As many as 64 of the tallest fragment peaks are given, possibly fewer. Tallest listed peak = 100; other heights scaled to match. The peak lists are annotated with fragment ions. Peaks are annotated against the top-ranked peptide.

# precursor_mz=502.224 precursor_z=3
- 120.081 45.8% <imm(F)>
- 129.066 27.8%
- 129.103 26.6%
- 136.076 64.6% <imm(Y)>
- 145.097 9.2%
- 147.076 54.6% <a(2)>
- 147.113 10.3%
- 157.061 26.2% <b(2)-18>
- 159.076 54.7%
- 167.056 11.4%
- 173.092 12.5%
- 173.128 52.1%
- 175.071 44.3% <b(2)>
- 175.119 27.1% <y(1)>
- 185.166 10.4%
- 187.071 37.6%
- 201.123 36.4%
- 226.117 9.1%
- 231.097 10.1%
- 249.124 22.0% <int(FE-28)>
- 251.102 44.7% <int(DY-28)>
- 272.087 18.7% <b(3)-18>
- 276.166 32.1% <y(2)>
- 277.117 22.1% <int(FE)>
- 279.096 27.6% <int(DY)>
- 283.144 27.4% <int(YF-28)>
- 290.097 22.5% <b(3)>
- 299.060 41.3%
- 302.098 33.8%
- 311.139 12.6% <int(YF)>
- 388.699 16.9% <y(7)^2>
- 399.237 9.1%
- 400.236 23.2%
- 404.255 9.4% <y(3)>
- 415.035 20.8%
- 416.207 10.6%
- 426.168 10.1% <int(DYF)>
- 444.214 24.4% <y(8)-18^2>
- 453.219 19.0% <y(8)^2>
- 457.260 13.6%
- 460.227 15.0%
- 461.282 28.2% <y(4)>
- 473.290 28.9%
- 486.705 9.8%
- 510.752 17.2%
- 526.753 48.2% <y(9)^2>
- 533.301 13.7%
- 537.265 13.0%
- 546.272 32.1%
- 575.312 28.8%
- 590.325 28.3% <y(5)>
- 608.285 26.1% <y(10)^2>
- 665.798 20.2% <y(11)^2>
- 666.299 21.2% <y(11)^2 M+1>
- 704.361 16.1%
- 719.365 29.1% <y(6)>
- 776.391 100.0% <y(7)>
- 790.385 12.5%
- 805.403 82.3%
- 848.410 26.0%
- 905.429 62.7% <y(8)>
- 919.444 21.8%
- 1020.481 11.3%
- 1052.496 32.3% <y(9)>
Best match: SSDYFEGEEGKTR, 99%
PTMs: none | Share of listed intensity explained: 55% | Protein: DUF445 family protein (BATR1942_02515, A0ABM5LUG1) | Position in protein: 173-185 | Protein's organism: Bacillus atrophaeus | Neutral mass: 1503.650 Da | Stretches of unproven order: none
Probably mixed in: DADIATAEADKETR (3+), giving b(2) 187.071, b(3) 302.098, y(4) 533.301, y(7) 848.410, y(8) 919.444

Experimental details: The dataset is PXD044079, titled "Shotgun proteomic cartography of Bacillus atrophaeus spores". Species: Bacillus atrophaeus ATCC 9372. Recorded for this sample: strain: ATCC 9372; material: spores; extract: SDS-PAGE single band, trypsin digest. Cleaved with trypsin. Analysis was carried out on Q Exactive HF.